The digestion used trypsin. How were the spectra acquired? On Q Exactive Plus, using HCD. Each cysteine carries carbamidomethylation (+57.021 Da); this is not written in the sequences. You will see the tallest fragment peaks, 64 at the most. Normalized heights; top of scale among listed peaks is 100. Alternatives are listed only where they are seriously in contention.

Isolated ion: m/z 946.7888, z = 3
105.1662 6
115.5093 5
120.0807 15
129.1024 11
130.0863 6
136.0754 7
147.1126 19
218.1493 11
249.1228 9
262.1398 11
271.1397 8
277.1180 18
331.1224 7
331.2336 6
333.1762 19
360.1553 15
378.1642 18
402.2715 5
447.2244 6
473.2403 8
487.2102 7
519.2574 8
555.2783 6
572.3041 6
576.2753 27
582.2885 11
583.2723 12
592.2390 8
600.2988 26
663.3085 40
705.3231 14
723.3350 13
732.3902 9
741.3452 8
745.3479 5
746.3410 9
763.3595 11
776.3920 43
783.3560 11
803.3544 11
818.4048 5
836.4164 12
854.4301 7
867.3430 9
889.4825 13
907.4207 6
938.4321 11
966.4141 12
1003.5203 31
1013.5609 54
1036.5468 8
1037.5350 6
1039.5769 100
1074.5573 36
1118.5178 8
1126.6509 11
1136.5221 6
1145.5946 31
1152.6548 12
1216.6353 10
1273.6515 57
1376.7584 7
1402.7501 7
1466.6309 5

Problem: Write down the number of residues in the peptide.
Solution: It has 28 residues.

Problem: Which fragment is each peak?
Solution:
147.1126,y1 +K
262.1398,y2 +D
333.1762,y3 +A
519.2574,y4 +W
576.2753,y5 +G
663.3085,y6 +S
776.3920,y7 +L
889.4825,y8 +I
1003.5203,y9 +N
1074.5573,y10 +A
1145.5946,y11 +A
1216.6353,y12 +A
1273.6515,y13 +G
600.2988,b6
763.3595,b7 +Y
907.4207,b9 +GS
1136.5221,b11 +TQ
1466.6309,b14 +SEN
129.1024,y1-H2O
130.0863,y1-NH3
582.2885,b6-H2O
583.2723,b6-NH3
745.3479,b7-H2O
746.3410,b7-NH3
803.3544,b8-NH3
1118.5178,b11-H2O
572.3041,a6
271.1397,internal-NGV
331.1224,internal-DTN
136.0754,imm Y

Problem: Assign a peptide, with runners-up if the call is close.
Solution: LDTNGVYGSTQSENVGAAANILSGWADK, almost certain
Further peaks fit a co-eluting peptide: FETLSYLPPLSQDALAK [z=2] - y2 218.1493, b2 277.1180, y3 331.2336, b3 378.1642, y4 402.2715, y7 732.3902, b6 741.3452, b7 854.4301, y10 1039.5769, y11 1152.6548, y13 1402.7501